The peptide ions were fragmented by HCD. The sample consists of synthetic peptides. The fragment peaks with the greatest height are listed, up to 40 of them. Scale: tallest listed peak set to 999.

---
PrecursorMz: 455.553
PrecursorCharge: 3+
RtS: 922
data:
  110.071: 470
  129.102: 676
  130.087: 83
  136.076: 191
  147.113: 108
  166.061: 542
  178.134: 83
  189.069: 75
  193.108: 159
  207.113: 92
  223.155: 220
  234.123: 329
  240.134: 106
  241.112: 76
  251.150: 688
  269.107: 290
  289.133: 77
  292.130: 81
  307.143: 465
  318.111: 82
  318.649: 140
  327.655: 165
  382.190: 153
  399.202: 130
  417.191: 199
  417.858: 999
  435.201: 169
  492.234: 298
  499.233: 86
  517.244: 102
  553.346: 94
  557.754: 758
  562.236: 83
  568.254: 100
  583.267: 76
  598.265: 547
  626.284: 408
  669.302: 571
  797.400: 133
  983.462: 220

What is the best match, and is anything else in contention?
IHMGEKAYQC(cam)K
Estimated probability: 0.99

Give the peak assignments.
417.858  y10+++
557.754  y9++
251.150  b2
129.102  y1-H2O
669.302  y5
598.265  y4
110.071  imm H
307.143  y2
626.284  y10++
492.234  y8++
269.107  internal HM
223.155  a2
983.462  y8
417.191  y3-H2O
136.076  imm Y
435.201  y3
382.190  b3
797.400  y6
399.202  y6++
147.113  y1
568.254  b5
130.087  y1-NH3
318.111  internal MGE
292.130  internal YQ
289.133  y2-H2O
241.112  internal HM-CO
189.069  internal MG